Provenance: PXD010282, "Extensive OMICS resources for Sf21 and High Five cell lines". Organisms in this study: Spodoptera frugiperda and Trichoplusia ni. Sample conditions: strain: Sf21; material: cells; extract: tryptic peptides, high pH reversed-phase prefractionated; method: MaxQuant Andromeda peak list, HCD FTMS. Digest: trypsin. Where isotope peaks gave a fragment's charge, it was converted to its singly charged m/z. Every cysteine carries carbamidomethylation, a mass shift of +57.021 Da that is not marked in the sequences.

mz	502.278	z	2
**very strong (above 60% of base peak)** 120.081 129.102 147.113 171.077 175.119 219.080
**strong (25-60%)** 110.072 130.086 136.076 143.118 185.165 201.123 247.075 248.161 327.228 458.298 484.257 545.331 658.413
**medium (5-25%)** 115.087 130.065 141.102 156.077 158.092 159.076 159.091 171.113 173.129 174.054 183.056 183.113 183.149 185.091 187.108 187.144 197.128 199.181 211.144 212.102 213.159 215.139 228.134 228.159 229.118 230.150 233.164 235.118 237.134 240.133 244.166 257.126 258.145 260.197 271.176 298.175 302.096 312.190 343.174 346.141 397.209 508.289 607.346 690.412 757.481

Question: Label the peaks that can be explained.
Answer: {"y1": 147.113, "y2": 248.161, "y4": 458.298, "y5": 545.331, "y6": 658.413, "y7": 757.481, "b2": 247.075, "b3": 346.141, "y1-H2O": 129.102, "y1-NH3": 130.086, "y2-H2O": 230.150, "a2": 219.080, "int. LSP": 298.175, "int. PLT": 312.190}

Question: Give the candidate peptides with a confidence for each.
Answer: DMVLSPLTK
Probability: 99%
Competing matches: none close

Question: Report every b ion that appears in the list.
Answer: b2 and b3.

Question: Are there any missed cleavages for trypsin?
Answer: It has none.